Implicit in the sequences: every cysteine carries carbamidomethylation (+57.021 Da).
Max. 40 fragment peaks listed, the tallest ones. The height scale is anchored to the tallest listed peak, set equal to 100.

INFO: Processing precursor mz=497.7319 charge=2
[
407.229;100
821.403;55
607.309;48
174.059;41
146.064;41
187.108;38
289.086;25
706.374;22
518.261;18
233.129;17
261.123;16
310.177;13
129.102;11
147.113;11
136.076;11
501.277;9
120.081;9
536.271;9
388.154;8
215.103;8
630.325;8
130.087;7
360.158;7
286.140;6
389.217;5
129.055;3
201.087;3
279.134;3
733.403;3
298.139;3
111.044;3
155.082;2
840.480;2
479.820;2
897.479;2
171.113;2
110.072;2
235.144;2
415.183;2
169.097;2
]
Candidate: [Acetyl]-MDVAEPYK [99%]
Modified residues: acetylation on the N-terminus
Theoretical neutral mass: 993.4477 Da
Bond coverage: 7 of 7
Taxon: Homo sapiens
Order not fixed by the main ion series: none
Assignments:
y1-18	129.102
y1-17	130.087
Y immonium	136.076
a1	146.064
y1	147.113
internal VA	171.113
b1	174.059
internal DV-28	187.108
internal AE	201.087
internal DV	215.103
internal PY-28	233.129
internal PY	261.123
internal DVA	286.140
b2	289.086
internal AEP	298.139
y2	310.177
a3	360.158
b3	388.154
y3-18	389.217
y3	407.229
internal DVAE	415.183
y4-18	518.261
y4	536.271
y5	607.309
y6	706.374
y7	821.403

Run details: Organism of origin: Homo sapiens. Enzyme used for proteolysis: trypsin. Fragmentation type: HCD.